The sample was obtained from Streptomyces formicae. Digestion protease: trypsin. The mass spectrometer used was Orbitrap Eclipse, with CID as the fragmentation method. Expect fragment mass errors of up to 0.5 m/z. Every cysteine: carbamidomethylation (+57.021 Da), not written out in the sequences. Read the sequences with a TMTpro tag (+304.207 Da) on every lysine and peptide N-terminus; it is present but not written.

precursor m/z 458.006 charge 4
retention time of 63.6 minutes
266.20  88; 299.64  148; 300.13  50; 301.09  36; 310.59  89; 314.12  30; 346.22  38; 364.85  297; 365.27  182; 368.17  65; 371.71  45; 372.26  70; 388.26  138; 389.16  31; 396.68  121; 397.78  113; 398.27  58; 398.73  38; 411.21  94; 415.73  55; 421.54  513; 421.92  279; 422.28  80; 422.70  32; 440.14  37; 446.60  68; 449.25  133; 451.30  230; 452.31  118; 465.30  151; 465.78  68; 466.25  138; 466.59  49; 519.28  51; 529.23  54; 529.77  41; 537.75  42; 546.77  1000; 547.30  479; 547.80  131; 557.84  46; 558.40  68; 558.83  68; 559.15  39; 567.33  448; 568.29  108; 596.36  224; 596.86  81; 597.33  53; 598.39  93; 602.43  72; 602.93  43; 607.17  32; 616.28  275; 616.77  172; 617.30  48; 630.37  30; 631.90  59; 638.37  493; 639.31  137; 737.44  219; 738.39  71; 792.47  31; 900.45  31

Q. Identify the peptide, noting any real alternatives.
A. FDAVYHGHFK
Certainty: confident
Next best: none close

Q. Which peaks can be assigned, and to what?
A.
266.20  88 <unknown>; 299.64  148 <unknown>; 300.13  50 <unknown>; 301.09  36 <unknown>; 310.59  89 <unknown>; 314.12  30 <unknown>; 346.22  38 <unknown>; 364.85  297 <unknown>; 365.27  182 <unknown>; 368.17  65 <unknown>; 371.71  45 <unknown>; 372.26  70 <unknown>; 388.26  138 <unknown>; 389.16  31 <unknown>; 396.68  121 <unknown>; 397.78  113 <unknown>; 398.27  58 <unknown>; 398.73  38 <unknown>; 411.21  94 <unknown>; 415.73  55 <unknown>; 421.54  513 <y8^3>; 421.92  279 <unknown>; 422.28  80 <unknown>; 422.70  32 <unknown>; 440.14  37 <unknown>; 446.60  68 <unknown>; 449.25  133 <unknown>; 451.30  230 <y1>; 452.31  118 <unknown>; 465.30  151 <y5^2>; 465.78  68 <unknown>; 466.25  138 <unknown>; 466.59  49 <unknown>; 519.28  51 <b6^2>; 529.23  54 <unknown>; 529.77  41 <unknown>; 537.75  42 <unknown>; 546.77  1000 <y6^2>; 547.30  479 <unknown>; 547.80  131 <unknown>; 557.84  46 <unknown>; 558.40  68 <unknown>; 558.83  68 <unknown>; 559.15  39 <unknown>; 567.33  448 <b2>; 568.29  108 <b2+i>; 596.36  224 <y7^2>; 596.86  81 <unknown>; 597.33  53 <unknown>; 598.39  93 <y2>; 602.43  72 <unknown>; 602.93  43 <unknown>; 607.17  32 <unknown>; 616.28  275 <b8^2>; 616.77  172 <unknown>; 617.30  48 <unknown>; 630.37  30 <unknown>; 631.90  59 <y8^2>; 638.37  493 <b3>; 639.31  137 <b3+i>; 737.44  219 <b4>; 738.39  71 <b4+i>; 792.47  31 <y4>; 900.45  31 <b5>

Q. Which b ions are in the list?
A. b2, b3, b4, b5, b6 and b8.

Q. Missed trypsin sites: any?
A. No site was missed.

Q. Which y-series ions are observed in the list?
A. y1, y2, y4, y5, y6, y7 and y8.

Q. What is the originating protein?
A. Glutathione S-transferase domain protein (KY5_7804c, A0A291QMN9), residues 238 to 247; it is shared, with other genes numbering 1.